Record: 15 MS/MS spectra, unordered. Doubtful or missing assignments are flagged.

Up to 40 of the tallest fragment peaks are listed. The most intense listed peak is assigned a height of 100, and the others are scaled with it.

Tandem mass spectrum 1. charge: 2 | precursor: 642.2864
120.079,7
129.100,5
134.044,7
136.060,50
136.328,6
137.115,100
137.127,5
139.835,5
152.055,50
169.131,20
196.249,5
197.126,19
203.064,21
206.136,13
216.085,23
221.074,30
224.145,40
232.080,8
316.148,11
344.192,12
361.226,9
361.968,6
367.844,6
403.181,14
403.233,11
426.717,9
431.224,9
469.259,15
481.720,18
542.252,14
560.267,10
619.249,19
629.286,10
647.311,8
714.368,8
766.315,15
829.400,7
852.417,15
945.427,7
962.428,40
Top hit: SK(+8)PVFSES(ph)LSD
Est. probability: 0.50
Could also be: SK(+8)PVFS(ph)ESLSD, probability 0.45
Same sequence; the site is what is uncertain.
Source protein: Mitochondrial import inner membrane translocase subunit Tim8 A (TIMM8A, O60220)
Residues: 87-97
Taxon: Homo sapiens
Neutral mass: 1282.558 Da
Assignments (best match):
120.079,7 imm(F)
129.100,5 none
134.044,7 y(1)
136.060,50 none
136.328,6 none
137.115,100 none
137.127,5 none
139.835,5 none
152.055,50 none
169.131,20 none
196.249,5 none
197.126,19 none
203.064,21 y(2)-H2O
206.136,13 b(2)-H2O
216.085,23 none
221.074,30 y(2)
224.145,40 b(2)
232.080,8 none
316.148,11 y(3)-H2O
344.192,12 int PVF
361.226,9 none
361.968,6 none
367.844,6 none
403.181,14 y(4)-H3PO4
403.233,11 b(4)-NH3
426.717,9 b(8)-H3PO4++
431.224,9 int PVFS
469.259,15 none
481.720,18 none
542.252,14 none
560.267,10 int PVFSE
619.249,19 y(6)-H3PO4
629.286,10 none
647.311,8 none
714.368,8 none
766.315,15 y(7)-H3PO4
829.400,7 none
852.417,15 b(8)-H3PO4
945.427,7 none
962.428,40 y(9)-H3PO4

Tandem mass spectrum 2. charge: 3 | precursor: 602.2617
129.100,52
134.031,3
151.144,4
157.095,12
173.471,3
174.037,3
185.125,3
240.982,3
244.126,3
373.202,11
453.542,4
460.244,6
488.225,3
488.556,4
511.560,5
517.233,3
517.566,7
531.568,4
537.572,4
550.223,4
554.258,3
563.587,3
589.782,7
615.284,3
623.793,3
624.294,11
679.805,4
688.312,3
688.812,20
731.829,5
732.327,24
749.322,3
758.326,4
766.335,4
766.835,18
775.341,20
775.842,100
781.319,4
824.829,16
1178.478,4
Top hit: GVSSES(ph)SGDR(+10)EK(+8)DSTR(+10)
Est. probability: 0.95
Modifications: phosphorylation on S6, a heavy SILAC label on R10, a heavy SILAC label on K12 and a heavy SILAC label on R16
Elemental formula: C46[13C]18H110N13[15N]10O34P
Calculated mass: 1803.7631 Da
Source protein: Splicing factor 3B subunit 2 (SF3B2, Q13435)
Residues: 341-356
Taxon: Homo sapiens
Neutral mass: 1803.763 Da
Assignments:
129.100,52 a(2)
134.031,3 none
151.144,4 none
157.095,12 b(2)
173.471,3 none
174.037,3 none
185.125,3 y(1)
240.982,3 none
244.126,3 b(3)
373.202,11 y(3)
453.542,4 none
460.244,6 y(7)++
488.225,3 y(4)
488.556,4 none
511.560,5 none
517.233,3 none
517.566,7 none
531.568,4 none
537.572,4 none
550.223,4 y(14)+++
554.258,3 none
563.587,3 none
589.782,7 y(10)++
615.284,3 none
623.793,3 none
624.294,11 y(11)-H3PO4++
679.805,4 none
688.312,3 none
688.812,20 y(12)-H3PO4++
731.829,5 none
732.327,24 y(13)-H3PO4++
749.322,3 none
758.326,4 none
766.335,4 none
766.835,18 none
775.341,20 none
775.842,100 y(14)-H3PO4++
781.319,4 y(13)++
824.829,16 y(14)++
1178.478,4 none

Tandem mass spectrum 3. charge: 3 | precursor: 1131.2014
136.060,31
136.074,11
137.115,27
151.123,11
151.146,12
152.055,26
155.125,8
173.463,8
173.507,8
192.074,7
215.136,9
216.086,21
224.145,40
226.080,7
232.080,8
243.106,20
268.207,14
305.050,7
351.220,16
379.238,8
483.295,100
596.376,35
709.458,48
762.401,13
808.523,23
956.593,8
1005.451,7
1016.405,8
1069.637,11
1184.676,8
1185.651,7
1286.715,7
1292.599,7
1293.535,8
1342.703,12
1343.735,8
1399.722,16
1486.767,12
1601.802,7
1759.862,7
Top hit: LESK(+8)PS(ph)NGDSSSINQSADSGGTDNFVLISQLK(+8)
Est. probability: 0.40
Could also be: LES(ph)K(+8)PSNGDSSSINQSADSGGTDNFVLISQLK(+8), probability 0.40; LESK(+8)PSNGDS(ph)SSINQSADSGGTDNFVLISQLK(+8), probability 0.05
Same sequence; the site is what is uncertain.
Source protein: Protein FAM76B (FAM76B, Q5HYJ3)
Residues: 222-253
Taxon: Homo sapiens
Neutral mass: 3390.582 Da
Assignments (best match):
136.060,31 none
136.074,11 none
137.115,27 y(1)-H2O
151.123,11 none
151.146,12 none
152.055,26 none
155.125,8 y(1)
173.463,8 none
173.507,8 none
192.074,7 none
215.136,9 a(2)
216.086,21 none
224.145,40 int SK(+8)
226.080,7 none
232.080,8 none
243.106,20 int NQ
268.207,14 y(2)
305.050,7 none
351.220,16 none
379.238,8 y(3)-NH3
483.295,100 y(4)
596.376,35 y(5)
709.458,48 y(6)
762.401,13 none
808.523,23 y(7)
956.593,8 none
1005.451,7 b(10)-H3PO4
1016.405,8 b(9)
1069.637,11 y(9)
1184.676,8 y(10)
1185.651,7 none
1286.715,7 none
1292.599,7 b(13)-H3PO4
1293.535,8 none
1342.703,12 y(12)
1343.735,8 none
1399.722,16 y(13)
1486.767,12 y(14)
1601.802,7 y(15)
1759.862,7 y(17)

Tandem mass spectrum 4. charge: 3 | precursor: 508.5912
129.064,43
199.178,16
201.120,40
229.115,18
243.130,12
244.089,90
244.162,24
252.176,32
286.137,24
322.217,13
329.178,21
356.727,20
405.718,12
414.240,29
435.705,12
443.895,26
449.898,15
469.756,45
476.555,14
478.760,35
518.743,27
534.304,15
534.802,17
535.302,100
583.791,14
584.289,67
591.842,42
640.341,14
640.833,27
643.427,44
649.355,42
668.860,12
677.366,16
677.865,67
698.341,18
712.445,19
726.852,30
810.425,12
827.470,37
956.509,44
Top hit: AGDLLEDS(ph)PKR(+10)PK(+8)
Est. probability: 0.99
Modifications: phosphorylation on S8, a heavy SILAC label on R11 and a heavy SILAC label on K13
Elemental formula: C49[13C]12H105N12[15N]6O24P
Calculated mass: 1522.7511 Da
Source protein: Hepatoma-derived growth factor (HDGF, P51858)
Residues: 158-170
Taxon: Homo sapiens
Neutral mass: 1522.752 Da
Assignments:
129.064,43 b(2)
199.178,16 none
201.120,40 int DL-CO
229.115,18 int DL
243.130,12 int LE
244.089,90 b(3)
244.162,24 none
252.176,32 y(2)
286.137,24 int GDL
322.217,13 y(5)++
329.178,21 none
356.727,20 y(6)-H3PO4++
405.718,12 y(6)++
414.240,29 y(7)-H3PO4++
435.705,12 none
443.895,26 none
449.898,15 none
469.756,45 none
476.555,14 none
478.760,35 y(8)-H3PO4++
518.743,27 y(8)-H2O++
534.304,15 none
534.802,17 none
535.302,100 y(9)-H3PO4++
583.791,14 none
584.289,67 y(9)++
591.842,42 y(10)-H3PO4++
640.341,14 none
640.833,27 y(10)++
643.427,44 y(5)
649.355,42 y(11)-H3PO4++
668.860,12 none
677.366,16 none
677.865,67 y(12)-H3PO4++
698.341,18 y(11)++
712.445,19 y(6)-H3PO4
726.852,30 y(12)++
810.425,12 y(6)
827.470,37 y(7)-H3PO4
956.509,44 y(8)-H3PO4

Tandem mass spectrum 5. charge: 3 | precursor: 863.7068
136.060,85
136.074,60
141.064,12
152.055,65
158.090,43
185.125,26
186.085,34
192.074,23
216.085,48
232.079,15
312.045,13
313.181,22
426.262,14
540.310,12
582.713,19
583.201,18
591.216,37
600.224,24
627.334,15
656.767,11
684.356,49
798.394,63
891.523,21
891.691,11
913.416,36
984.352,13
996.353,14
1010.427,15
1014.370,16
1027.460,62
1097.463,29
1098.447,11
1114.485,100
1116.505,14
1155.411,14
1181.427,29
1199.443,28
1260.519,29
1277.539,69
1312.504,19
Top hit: NASEDNHSENTLYSNDNGSNLQR(+10)
Est. probability: 0.99
Modifications: a heavy SILAC label on R23
Elemental formula: C95[13C]6H155N31[15N]4O45
Calculated mass: 2588.0999 Da
Source protein: Serum response factor-binding protein 1 (SRFBP1, Q8NEF9)
Residues: 138-160
Taxon: Homo sapiens
Neutral mass: 2588.099 Da
Assignments:
136.060,85 none
136.074,60 imm(Y)
141.064,12 none
152.055,65 none
158.090,43 a(2)
185.125,26 y(1)
186.085,34 b(2)
192.074,23 none
216.085,48 none
232.079,15 none
312.045,13 none
313.181,22 y(2)
426.262,14 y(3)
540.310,12 y(4)
582.713,19 none
583.201,18 none
591.216,37 b(11)-H2O++
600.224,24 b(11)++
627.334,15 y(5)
656.767,11 b(12)++
684.356,49 y(6)
798.394,63 y(7)
891.523,21 none
891.691,11 none
913.416,36 y(8)
984.352,13 b(9)
996.353,14 none
1010.427,15 y(9)-NH3
1014.370,16 none
1027.460,62 y(9)
1097.463,29 y(10)-NH3
1098.447,11 none
1114.485,100 y(10)
1116.505,14 none
1155.411,14 none
1181.427,29 b(11)-H2O
1199.443,28 b(11)
1260.519,29 y(11)-NH3
1277.539,69 y(11)
1312.504,19 b(12)

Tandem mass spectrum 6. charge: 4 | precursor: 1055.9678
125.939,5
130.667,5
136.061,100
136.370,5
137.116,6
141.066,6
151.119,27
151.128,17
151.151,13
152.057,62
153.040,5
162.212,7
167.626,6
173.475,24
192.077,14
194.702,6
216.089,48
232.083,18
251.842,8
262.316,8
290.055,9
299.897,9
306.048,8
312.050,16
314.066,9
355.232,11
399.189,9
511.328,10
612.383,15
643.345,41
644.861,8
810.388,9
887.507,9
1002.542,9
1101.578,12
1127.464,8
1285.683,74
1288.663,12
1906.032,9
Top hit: unassigned
Neutral mass: 4219.842 Da

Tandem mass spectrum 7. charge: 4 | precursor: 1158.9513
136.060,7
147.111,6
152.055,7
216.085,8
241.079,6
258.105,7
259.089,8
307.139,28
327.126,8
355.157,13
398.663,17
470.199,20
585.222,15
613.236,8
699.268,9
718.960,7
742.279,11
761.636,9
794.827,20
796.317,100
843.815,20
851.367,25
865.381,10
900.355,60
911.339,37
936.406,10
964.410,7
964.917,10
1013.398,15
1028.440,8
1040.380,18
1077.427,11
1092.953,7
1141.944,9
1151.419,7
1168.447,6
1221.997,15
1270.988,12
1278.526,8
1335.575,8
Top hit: none found
Neutral mass: 4631.776 Da

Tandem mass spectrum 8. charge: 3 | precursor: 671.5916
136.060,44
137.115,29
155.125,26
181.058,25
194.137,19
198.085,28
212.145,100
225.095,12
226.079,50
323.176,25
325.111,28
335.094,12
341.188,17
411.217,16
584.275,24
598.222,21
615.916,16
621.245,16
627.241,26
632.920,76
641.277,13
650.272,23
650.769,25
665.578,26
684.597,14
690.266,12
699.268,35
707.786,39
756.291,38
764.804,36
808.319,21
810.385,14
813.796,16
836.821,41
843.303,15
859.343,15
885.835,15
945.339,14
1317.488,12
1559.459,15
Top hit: QNGSNDS(ph)DR(+10)YSDNEEGK(+8)
Est. probability: 0.80
Could also be: QNGSNDSDR(+10)YS(ph)DNEEGK(+8), probability 0.15
Same sequence; the site is what is uncertain.
Source protein: Lamina-associated polypeptide 2, isoform alpha (TMPO, P42166)
Residues: 174-190
Taxon: Homo sapiens
Neutral mass: 2011.753 Da
Assignments (best match):
136.060,44 none
137.115,29 y(1)-H2O
155.125,26 y(1)
181.058,25 none
194.137,19 y(2)-H2O
198.085,28 none
212.145,100 y(2)
225.095,12 b(2)-H2O
226.079,50 b(2)-NH3
323.176,25 y(3)-H2O
325.111,28 none
335.094,12 none
341.188,17 y(3)
411.217,16 none
584.275,24 y(5)
598.222,21 b(6)-H2O
615.916,16 none
621.245,16 none
627.241,26 none
632.920,76 none
641.277,13 none
650.272,23 y(11)-H3PO4++
650.769,25 y(11)-H3PO4++ iso1
665.578,26 parent-H2O+++
684.597,14 none
690.266,12 y(11)-H2O++
699.268,35 y(11)++
707.786,39 y(12)-H3PO4++
756.291,38 none
764.804,36 y(13)-H3PO4++
808.319,21 y(14)-H3PO4++
810.385,14 none
813.796,16 y(13)++
836.821,41 y(15)-H3PO4++
843.303,15 none
859.343,15 none
885.835,15 y(15)++
945.339,14 none
1317.488,12 none
1559.459,15 none

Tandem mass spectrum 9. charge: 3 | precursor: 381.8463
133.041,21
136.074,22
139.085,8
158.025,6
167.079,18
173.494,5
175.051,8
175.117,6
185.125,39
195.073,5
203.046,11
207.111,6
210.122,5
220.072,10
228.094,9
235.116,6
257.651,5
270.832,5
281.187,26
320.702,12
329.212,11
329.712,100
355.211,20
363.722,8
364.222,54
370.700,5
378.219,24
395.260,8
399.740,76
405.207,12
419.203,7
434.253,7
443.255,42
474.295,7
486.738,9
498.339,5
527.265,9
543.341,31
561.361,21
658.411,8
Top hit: C(cam)SAS(ph)PPLR(+10)R(+10)
Est. probability: 0.99
Modifications: carbamidomethylation on C1, phosphorylation on S4, a heavy SILAC label on R8 and a heavy SILAC label on R9
Elemental formula: C30[13C]12H75N8[15N]8O16PS
Calculated mass: 1142.5171 Da
Source protein: Proliferation marker protein Ki-67 (MKI67, P46013)
Residues: 824-832
Taxon: Homo sapiens
Neutral mass: 1142.517 Da
Assignments:
133.041,21 a(1)
136.074,22 none
139.085,8 none
158.025,6 none
167.079,18 none
173.494,5 none
175.051,8 none
175.117,6 none
185.125,39 y(1)
195.073,5 none
203.046,11 none
207.111,6 none
210.122,5 none
220.072,10 a(2)
228.094,9 none
235.116,6 none
257.651,5 none
270.832,5 none
281.187,26 y(4)++
320.702,12 none
329.212,11 none
329.712,100 y(5)++
355.211,20 none
363.722,8 none
364.222,54 y(6)-H3PO4++
370.700,5 none
378.219,24 none
395.260,8 none
399.740,76 y(7)-H3PO4++
405.207,12 none
419.203,7 none
434.253,7 none
443.255,42 y(8)-H3PO4++
474.295,7 int PPLR(+10)
486.738,9 none
498.339,5 none
527.265,9 none
543.341,31 none
561.361,21 y(4)
658.411,8 y(5)

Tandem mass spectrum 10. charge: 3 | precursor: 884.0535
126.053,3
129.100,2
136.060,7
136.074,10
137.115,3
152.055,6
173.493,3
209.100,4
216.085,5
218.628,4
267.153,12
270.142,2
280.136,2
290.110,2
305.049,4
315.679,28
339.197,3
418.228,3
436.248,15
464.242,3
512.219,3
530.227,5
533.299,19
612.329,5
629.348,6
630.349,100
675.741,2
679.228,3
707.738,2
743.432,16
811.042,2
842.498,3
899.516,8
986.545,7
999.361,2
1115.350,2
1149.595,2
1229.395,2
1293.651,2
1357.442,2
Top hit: HAASYSS(ph)DSENQGSYSGVIPPPPGR(+10)
Est. probability: 0.35
Could also be: HAASYS(ph)SDSENQGSYSGVIPPPPGR(+10), probability 0.35; HAASYSSDS(ph)ENQGSYSGVIPPPPGR(+10), probability 0.25
Same sequence; the site is what is uncertain.
Source protein: RalBP1-associated Eps domain-containing protein 1 (REPS1, Q96D71)
Residues: 112-136
Taxon: Homo sapiens
Neutral mass: 2649.139 Da
Assignments (best match):
126.053,3 none
129.100,2 none
136.060,7 none
136.074,10 imm(Y)
137.115,3 none
152.055,6 none
173.493,3 none
209.100,4 b(2)
216.085,5 none
218.628,4 y(4)++
267.153,12 y(5)++
270.142,2 none
280.136,2 b(3)
290.110,2 none
305.049,4 none
315.679,28 y(6)++
339.197,3 y(3)
418.228,3 none
436.248,15 y(4)
464.242,3 none
512.219,3 b(5)-H2O
530.227,5 b(5)
533.299,19 y(5)
612.329,5 none
629.348,6 none
630.349,100 y(6)
675.741,2 none
679.228,3 b(12)++
707.738,2 b(13)++
743.432,16 y(7)
811.042,2 none
842.498,3 y(8)
899.516,8 y(9)
986.545,7 y(10)
999.361,2 none
1115.350,2 b(10)
1149.595,2 none
1229.395,2 b(11)
1293.651,2 y(13)
1357.442,2 b(12)

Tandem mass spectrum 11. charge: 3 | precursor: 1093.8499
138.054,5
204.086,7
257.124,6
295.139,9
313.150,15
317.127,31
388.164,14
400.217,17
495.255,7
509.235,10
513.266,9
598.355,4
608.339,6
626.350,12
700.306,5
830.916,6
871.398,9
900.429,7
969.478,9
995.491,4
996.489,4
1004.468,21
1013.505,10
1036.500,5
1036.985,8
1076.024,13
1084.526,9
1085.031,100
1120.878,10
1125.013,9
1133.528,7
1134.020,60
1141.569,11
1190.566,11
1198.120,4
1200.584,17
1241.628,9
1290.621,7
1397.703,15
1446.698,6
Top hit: unassigned
Neutral mass: 3278.528 Da

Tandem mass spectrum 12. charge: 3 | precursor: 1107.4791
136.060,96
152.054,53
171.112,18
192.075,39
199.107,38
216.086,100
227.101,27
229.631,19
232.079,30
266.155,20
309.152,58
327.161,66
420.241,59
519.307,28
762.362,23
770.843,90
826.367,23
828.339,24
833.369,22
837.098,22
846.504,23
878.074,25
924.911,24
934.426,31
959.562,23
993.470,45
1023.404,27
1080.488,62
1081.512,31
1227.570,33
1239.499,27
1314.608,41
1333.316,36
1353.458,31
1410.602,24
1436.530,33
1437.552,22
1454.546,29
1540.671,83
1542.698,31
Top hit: no peptide assigned
Neutral mass: 3319.415 Da

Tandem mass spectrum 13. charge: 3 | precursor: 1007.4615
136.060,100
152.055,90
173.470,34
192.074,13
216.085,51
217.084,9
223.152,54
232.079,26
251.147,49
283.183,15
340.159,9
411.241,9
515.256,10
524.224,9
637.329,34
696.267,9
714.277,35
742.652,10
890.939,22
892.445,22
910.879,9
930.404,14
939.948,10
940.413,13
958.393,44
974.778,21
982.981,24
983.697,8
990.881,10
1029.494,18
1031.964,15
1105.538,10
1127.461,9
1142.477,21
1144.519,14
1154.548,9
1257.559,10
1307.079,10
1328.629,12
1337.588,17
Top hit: none found
Neutral mass: 3019.363 Da

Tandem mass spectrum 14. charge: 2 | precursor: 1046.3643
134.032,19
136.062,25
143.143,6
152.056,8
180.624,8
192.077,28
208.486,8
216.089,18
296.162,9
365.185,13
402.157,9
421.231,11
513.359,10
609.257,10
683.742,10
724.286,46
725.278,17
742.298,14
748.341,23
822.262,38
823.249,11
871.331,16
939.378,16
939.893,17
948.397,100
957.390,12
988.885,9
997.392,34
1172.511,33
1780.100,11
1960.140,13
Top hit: not identified
Neutral mass: 2090.714 Da

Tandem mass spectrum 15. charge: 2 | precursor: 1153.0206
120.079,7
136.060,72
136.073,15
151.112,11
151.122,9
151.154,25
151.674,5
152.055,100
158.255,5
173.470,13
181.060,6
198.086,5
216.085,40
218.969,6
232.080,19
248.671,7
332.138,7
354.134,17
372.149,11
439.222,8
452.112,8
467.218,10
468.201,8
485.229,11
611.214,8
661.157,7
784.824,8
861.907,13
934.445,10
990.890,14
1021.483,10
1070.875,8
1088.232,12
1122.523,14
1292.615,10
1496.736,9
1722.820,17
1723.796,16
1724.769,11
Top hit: not identified
Neutral mass: 2304.027 Da

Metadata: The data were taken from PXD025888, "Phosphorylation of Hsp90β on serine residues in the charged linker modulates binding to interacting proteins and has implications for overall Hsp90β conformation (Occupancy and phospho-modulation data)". Sample origin: Homo sapiens. Data were collected on Orbitrap Fusion.